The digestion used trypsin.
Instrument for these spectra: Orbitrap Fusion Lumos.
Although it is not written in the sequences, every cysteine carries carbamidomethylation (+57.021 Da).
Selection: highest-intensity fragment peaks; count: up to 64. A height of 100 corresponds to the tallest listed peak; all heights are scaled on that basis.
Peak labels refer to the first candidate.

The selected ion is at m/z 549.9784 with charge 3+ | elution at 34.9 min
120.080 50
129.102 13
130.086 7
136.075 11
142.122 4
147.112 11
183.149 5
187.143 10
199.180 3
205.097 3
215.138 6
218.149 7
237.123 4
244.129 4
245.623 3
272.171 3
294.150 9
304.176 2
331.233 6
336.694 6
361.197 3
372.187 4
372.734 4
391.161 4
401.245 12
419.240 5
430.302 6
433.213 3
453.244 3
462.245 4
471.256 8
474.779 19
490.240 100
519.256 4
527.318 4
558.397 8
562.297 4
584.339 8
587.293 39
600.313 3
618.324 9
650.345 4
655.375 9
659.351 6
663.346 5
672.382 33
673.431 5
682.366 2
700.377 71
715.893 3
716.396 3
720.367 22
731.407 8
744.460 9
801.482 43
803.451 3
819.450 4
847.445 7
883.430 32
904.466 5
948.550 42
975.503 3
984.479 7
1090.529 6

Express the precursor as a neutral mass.
Result 1646.913 Da; calc: (m/z − 1.00728) × 3.

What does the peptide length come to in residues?
15 residues long.

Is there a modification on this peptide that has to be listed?
No.

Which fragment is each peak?
490.240 is b(4), 700.377 is b(6), 120.080 is immonium F, 801.482 is y(8), 948.550 is y(9), 587.293 is b(5), 672.382 is a(6), 474.779 is y(9)^2, 129.102 is y(1)-H2O, 401.245 is y(8)^2, 147.112 is y(1), 294.150 is b(5)^2, 744.460 is y(7), 558.397 is y(5), 218.149 is y(2), 130.086 is y(1)-NH3, 847.445 is b(7), 430.302 is y(4), 659.351 is b(12)^2, 1090.529 is b(10), 331.233 is y(3), 904.466 is b(8), 462.245 is a(4), 819.450 is a(7), 372.734 is y(7)^2, 391.161 is internal FGAD, 244.129 is internal DK, 372.187 is internal GADK, 650.345 is b(12)-H2O^2, 205.097 is internal FG, 361.197 is b(3), 975.503 is b(9), 245.623 is b(4)^2, 716.396 is b(13)^2 M+1, 715.893 is b(13)^2, 682.366 is b(6)-H2O, 304.176 is b(2)

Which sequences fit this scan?
1. RFGEPIFGADKVLAK - confident

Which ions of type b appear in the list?
b2, b3, b4, b5, b6, b7, b8, b9, b10, b12 and b13.